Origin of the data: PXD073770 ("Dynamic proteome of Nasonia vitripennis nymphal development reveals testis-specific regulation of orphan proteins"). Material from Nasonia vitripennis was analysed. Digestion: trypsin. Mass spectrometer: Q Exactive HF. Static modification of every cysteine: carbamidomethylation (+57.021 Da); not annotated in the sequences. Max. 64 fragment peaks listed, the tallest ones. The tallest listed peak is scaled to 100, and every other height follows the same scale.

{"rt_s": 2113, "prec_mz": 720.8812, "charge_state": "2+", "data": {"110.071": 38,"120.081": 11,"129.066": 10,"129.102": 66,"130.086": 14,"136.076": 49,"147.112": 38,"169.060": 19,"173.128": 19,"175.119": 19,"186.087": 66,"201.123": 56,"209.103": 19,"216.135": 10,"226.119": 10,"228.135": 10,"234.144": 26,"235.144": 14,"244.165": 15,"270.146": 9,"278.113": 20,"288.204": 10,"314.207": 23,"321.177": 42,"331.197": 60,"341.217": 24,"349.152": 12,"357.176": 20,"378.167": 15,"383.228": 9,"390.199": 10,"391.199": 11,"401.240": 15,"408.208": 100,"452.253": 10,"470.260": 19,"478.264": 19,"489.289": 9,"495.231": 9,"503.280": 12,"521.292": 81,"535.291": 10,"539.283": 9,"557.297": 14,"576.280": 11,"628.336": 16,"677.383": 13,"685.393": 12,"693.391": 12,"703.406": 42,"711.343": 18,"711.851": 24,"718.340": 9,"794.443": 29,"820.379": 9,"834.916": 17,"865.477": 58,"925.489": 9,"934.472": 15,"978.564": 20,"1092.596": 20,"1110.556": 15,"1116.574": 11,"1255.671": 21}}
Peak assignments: 186.087 [b2], 129.102 [y1-18], 331.197 [y3], 865.477 [y8], 136.076 [imm. Y], 147.112 [y1], 794.443 [y7], 234.144 [y2], 1255.671 [y11], 978.564 [y9], 1092.596 [y10], 478.264 [y4], 169.060 [b2-17], 628.336 [y11^2], 1110.556 [b10], 130.086 [y1-17], 349.152 [b3], 693.391 [y6], 120.081 [imm. F], 576.280 [b5], 391.199 [int YNL], 216.135 [y2-18]
Best candidate: GQYNLATSKFPSK, probability 0.99
Chemical formula: C65H101N17O20
Calculated mass: 1439.7409 Da
Matched intensity: 41%
Cleavages seen: 10 of 12
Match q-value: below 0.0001
Protein: Xaa-Pro aminopeptidase ApepP (100115136, A0A7M7G1Z4)
Protein's organism: Nasonia vitripennis
Observed mass: 1439.748 Da